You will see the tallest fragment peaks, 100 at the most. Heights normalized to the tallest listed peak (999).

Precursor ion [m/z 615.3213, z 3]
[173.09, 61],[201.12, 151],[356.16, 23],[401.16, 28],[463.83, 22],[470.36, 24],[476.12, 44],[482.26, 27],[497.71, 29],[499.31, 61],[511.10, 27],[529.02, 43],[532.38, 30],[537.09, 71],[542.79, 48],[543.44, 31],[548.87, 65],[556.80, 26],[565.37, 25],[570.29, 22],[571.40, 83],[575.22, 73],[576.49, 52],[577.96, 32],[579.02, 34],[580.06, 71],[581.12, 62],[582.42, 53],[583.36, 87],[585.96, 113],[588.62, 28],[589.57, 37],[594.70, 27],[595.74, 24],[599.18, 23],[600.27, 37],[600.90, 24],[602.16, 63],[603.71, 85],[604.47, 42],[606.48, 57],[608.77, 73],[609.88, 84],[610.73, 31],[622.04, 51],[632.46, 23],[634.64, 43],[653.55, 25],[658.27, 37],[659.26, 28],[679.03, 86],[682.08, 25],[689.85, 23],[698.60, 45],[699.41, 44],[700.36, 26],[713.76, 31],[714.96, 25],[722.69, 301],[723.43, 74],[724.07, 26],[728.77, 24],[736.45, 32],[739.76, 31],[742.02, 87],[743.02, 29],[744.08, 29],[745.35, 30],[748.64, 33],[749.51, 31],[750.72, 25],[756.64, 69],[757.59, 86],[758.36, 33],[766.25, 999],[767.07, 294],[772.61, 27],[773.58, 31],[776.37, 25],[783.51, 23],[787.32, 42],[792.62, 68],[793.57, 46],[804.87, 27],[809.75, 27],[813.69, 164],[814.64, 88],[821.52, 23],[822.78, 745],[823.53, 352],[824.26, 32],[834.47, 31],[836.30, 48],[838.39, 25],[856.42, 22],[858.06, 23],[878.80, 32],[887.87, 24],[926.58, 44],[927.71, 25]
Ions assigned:
ion	m/z
y8	813.69
y9	926.58
y11^2	571.40
y13^2	679.03
y14^2	722.69
y15^2	766.25
y16^2	822.78
b2	201.12
y17-18^3	585.96
y8+i	814.64
y9+i	927.71
Putative IDs:
1. AEISSNTSQLGGAEPVKR (0.99)
Mods: none
Backbone bonds with an ion: 7 of 17
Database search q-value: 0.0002
Source protein: HMG box transcription factor BBX (BBX, Q8WY36)
Observed mass: 1842.942 Da
Peptide ends: one end was not made by the enzyme

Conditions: The sample was obtained from Homo sapiens. Sample conditions: strain: HEK293 Flp-In T-REx; material: centrosome-nucleus complexes; extract: streptavidin pull-down (BioID). Proteins were proteolysed with trypsin. Acquired on Orbitrap Fusion with CID. Fragment masses are of low resolution, good to about 0.5 m/z.